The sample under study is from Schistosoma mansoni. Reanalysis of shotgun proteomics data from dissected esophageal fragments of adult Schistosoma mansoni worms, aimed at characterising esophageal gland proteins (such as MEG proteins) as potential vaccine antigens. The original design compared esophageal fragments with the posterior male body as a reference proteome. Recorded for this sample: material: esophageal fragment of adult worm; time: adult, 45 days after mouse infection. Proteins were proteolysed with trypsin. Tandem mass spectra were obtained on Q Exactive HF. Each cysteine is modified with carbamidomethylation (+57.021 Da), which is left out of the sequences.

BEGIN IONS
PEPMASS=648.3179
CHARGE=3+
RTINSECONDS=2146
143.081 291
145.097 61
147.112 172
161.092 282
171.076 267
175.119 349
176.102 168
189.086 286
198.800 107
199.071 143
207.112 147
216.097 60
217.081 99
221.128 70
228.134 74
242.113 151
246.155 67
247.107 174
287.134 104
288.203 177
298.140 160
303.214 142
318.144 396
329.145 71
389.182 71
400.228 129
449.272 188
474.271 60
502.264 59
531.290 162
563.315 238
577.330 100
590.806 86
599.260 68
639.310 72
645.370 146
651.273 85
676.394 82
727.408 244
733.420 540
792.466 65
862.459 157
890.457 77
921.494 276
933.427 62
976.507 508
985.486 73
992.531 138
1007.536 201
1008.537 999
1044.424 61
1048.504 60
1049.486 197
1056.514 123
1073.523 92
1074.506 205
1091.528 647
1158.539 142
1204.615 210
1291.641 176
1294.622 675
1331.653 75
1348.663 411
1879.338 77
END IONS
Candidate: STFSTAGSLDNEGLNSSKK
Match probability: 0.99
Also possible: none close
Modifications: none
Precursor error: +2.0 ppm
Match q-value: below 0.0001
Measured neutral mass: 1941.932 Da
Order not fixed by the main ion series: S1-T2, F3-A6, S16-K18
Interpreted peaks: 147.112: y1+; 161.092: a2+; 171.076: b2-H2O+; 189.086: b2+; 216.097: int. AGS; 228.134: int. LN; 318.144: b3-H2O+; 449.272: y4+; 563.315: y5+; 676.394: y6+; 733.420: y7+; 862.459: y8+; 976.507: y9+; 1073.523: y10-H2O+; 1074.506: y10-NH3+; 1091.528: y10+; 1204.615: y11+; 1291.641: y12+; 1331.653: y13-NH3+; 1348.663: y13+